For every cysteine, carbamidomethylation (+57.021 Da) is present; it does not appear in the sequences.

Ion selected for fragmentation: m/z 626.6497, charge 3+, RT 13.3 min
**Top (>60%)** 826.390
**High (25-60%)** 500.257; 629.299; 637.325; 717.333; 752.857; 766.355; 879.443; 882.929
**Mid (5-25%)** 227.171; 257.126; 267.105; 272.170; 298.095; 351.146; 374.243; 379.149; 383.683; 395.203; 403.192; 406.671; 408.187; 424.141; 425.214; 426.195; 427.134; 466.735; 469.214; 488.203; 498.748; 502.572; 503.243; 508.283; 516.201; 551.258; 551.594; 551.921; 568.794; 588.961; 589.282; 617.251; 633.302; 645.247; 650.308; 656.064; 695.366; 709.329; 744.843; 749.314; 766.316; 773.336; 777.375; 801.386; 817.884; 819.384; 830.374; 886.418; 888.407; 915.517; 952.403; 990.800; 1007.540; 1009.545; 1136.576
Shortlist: {"LIFACHEKLHENNPR": "firm"}
PTMs: only the fixed ones | Elemental formula: C82H128N26O23S | Calculated monoisotopic mass: 1876.9366 Da | Precursor mass error: -5.0 ppm | Cleavages seen: 12 of 14 | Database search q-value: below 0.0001
Assigned peaks: 272.170 = y2, 500.257 = y4, 629.299 = y5, 766.355 = y6, 383.683 = y6^2, 879.443 = y7, 1007.540 = y8, 1136.576 = y9, 568.794 = y9^2, 637.325 = y10^2, 717.333 = y11^2, 752.857 = y12^2, 826.390 = y13^2, 882.929 = y14^2, 588.961 = y14^3, 374.243 = b3, 817.884 = y13-17^2, 298.095 = internal CH, 395.203 = internal HEK, 516.201 = internal FACH

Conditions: Organism: Mus musculus. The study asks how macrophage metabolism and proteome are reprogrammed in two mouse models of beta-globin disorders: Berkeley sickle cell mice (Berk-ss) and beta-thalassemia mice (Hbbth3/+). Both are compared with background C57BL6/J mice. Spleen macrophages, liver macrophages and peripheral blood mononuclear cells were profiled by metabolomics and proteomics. Sample details: material: spleen macrophages; health: beta-thalassemia; genotype: Hbbth3/+ (heterozygous beta1/beta2 globin deletion). Proteins were proteolysed with trypsin. The instrument used was timsTOF Pro 2.